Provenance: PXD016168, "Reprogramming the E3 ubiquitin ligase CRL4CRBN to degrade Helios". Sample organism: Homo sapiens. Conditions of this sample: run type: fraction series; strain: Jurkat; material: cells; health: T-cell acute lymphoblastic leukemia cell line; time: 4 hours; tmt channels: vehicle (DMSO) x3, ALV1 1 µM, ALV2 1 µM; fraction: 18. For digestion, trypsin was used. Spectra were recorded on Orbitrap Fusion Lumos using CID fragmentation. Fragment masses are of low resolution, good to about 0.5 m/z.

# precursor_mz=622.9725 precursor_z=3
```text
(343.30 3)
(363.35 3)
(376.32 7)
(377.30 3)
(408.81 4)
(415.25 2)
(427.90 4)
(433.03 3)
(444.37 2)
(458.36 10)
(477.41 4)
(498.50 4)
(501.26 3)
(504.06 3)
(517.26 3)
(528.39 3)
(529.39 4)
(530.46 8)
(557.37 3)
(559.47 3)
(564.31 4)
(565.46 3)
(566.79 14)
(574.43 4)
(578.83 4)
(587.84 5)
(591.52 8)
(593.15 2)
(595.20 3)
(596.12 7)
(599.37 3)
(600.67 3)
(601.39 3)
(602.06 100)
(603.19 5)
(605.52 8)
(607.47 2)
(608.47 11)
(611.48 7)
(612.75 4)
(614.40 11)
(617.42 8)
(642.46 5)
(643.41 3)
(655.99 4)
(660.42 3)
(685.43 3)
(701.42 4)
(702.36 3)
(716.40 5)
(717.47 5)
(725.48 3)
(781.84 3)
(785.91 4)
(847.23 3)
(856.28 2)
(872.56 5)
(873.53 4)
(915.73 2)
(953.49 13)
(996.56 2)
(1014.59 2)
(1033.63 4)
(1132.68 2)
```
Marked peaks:
415.25,b_2
528.39,b_3
591.52,b_8 2+
614.40,a_4
617.42,precursor-H2O 3+
642.46,b_4
643.41,b_4 iso1
685.43,y_5
872.56,b_6
ID: (+229.16)-NAINTEM(+15.99)YHEIMR, probability 75%; (+229.16)-NAINTEMYHEIM(+15.99)R, probability 15%
The doubt is over which residue is modified.
From protein: Enoyl-CoA delta isomerase 2 (ECI2, O75521)
Location: 162-174
Organism: Homo sapiens
Neutral mass: 1865.896 Da